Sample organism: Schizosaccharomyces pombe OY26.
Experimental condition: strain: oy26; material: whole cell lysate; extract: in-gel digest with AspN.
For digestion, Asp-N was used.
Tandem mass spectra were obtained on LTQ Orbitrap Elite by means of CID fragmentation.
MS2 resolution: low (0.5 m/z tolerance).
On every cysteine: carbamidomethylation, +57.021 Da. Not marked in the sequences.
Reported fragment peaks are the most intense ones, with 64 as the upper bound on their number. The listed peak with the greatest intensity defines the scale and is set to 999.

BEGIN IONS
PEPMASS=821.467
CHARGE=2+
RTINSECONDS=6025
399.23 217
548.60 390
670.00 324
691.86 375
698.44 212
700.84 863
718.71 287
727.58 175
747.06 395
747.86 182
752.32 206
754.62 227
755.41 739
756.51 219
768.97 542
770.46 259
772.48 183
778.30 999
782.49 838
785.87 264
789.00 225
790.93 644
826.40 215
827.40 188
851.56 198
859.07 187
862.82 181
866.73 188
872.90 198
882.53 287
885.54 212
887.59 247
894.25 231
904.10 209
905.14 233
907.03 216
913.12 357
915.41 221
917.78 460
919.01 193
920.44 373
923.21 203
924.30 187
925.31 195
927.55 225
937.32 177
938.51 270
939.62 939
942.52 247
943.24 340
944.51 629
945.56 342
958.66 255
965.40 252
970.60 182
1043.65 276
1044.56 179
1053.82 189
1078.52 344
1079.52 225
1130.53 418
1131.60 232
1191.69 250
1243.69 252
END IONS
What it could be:
1. [Acetyl]-AERLSVGALRIINTS: 99%
Chemical formula: C70H124N22O23
Theoretical neutral mass: 1640.9210 Da
Share of listed intensity explained: 30%
Backbone bonds with an ion: 8 of 14
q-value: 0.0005
Protein: Replication factor A protein 1 (ssb1, Q92372)
Location: 2-16
Organism: Schizosaccharomyces pombe
Neutral mass: 1640.919 Da
Order not shown by the fragments: A1-R3, R10-T14
Peaks accounted for: 399.23 b3, 698.44 b6, 755.41 b7, 756.51 b7 isotope, 768.97 b14++, 826.40 b8, 887.59 y8, 927.55 y9-NH3, 939.62 b9, 944.51 y9, 945.56 y9 isotope, 1043.65 y10, 1044.56 y10 isotope, 1130.53 y11, 1131.60 y11 isotope, 1191.69 b11-NH3, 1243.69 y12